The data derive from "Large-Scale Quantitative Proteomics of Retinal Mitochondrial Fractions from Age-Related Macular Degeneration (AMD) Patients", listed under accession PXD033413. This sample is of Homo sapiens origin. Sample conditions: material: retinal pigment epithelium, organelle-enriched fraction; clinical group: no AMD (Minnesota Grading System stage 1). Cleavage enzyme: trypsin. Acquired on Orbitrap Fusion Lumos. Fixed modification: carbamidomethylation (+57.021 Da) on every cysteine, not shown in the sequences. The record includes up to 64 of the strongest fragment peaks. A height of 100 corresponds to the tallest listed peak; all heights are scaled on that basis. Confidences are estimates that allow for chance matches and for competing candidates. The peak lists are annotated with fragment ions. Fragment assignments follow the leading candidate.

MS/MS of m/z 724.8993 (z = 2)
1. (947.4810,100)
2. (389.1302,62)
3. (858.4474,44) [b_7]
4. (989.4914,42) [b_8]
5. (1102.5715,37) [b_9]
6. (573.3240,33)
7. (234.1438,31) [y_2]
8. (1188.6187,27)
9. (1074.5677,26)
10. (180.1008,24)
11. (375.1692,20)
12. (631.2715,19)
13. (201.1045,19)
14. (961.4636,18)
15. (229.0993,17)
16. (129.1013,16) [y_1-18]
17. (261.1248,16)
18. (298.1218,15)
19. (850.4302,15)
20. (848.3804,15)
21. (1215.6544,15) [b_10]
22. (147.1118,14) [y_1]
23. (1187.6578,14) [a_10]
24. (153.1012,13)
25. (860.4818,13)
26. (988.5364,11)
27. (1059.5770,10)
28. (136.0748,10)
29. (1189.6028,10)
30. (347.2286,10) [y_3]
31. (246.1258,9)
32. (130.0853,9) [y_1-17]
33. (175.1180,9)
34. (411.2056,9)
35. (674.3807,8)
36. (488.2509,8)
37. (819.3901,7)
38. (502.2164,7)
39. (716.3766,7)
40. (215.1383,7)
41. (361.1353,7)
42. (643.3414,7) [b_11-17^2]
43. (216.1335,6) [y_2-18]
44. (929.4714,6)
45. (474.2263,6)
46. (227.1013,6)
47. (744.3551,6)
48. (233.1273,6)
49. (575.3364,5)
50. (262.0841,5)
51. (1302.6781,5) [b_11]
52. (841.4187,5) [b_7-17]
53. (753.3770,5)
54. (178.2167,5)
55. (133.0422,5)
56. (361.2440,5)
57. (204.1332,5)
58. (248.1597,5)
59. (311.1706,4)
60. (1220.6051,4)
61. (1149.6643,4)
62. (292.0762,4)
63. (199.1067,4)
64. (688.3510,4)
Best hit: RLLQTMDMIISK
Confidence: 90%
Next best: nothing close
Modified residues: none | Theoretical neutral mass: 1447.7891 Da | Matched intensity: 28% | Cleavages seen: 5 of 11 | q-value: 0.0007 | Protein match: Golgi pH regulator A (GPR89A, B7ZAQ6) | Protein's organism: Homo sapiens
Looks chimeric with: IM(ox)NLICDPDLTK/2 at m/z 724.86, with y_2 = 248.1597, b_2 = 261.1248, y_3 = 361.2440, b_3 = 375.1692, b_4 = 488.2509, y_5 = 573.3240, y_6 = 688.3510, y_7 = 848.3804, y_8 = 961.4636